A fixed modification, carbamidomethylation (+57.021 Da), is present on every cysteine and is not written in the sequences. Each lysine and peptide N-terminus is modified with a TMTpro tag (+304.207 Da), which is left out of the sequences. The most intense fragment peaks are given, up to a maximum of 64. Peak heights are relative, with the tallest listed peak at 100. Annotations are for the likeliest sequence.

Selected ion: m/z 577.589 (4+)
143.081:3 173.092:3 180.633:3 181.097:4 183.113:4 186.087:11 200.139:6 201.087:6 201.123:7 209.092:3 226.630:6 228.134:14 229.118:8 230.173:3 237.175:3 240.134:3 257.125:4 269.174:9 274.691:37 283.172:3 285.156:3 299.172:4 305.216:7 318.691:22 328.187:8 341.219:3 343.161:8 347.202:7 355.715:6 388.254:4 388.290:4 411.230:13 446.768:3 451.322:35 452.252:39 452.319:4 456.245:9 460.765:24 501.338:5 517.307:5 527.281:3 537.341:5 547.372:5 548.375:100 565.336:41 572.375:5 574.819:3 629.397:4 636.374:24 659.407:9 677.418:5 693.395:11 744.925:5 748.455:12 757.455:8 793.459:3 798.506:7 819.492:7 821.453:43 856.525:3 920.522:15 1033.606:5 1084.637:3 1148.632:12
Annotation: {"y2": 548.375, "b5": 821.453, "b2": 565.336, "b1": 452.252, "y2++": 274.691, "y1": 451.322, "b3": 636.374, "b6": 920.522, "internal QV": 228.134, "b8": 1148.632, "y4": 748.455, "b4": 693.395, "internal GQ": 186.087, "internal QVLD": 456.245, "y3-H2O": 659.407, "internal DIN": 343.161, "b5-CH4SO": 757.455, "internal VLD": 328.187, "internal LD": 229.118, "internal LD-CO": 201.123, "tag ion": 305.216, "y5": 819.492, "internal QV-CO": 200.139, "internal AE": 201.087, "a2": 537.341, "y3": 677.418, "b3-CH4SO": 572.375, "b7": 1033.606, "b2-CH4SO": 501.338, "internal NLA": 299.172, "internal AGQ": 257.125, "b4-CH4SO": 629.397, "a5": 793.459, "internal AA": 143.081, "b6-CH4SO": 856.525, "internal GQV": 285.156, "internal QVL": 341.219, "b8-CH4SO": 1084.637, "internal AE-CO": 173.092}
Possible identities:
#1 M(+15.99)IAGQVLDINLAAEPK (confident, 99%)
Modifications: oxidation on M1
Theoretical neutral mass: 2306.3165 Da
Matched intensity: 78%
Source protein: Heterogeneous nuclear ribonucleoproteins C1/C2 (HNRNPC, P07910)
Location: 74-89
Order taken from the database: I9-L11

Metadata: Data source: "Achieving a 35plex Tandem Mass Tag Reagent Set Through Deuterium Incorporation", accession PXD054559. Derived from Homo sapiens. Sample conditions: material: cells. Digestion protease: trypsin. Fragmentation was done with HCD.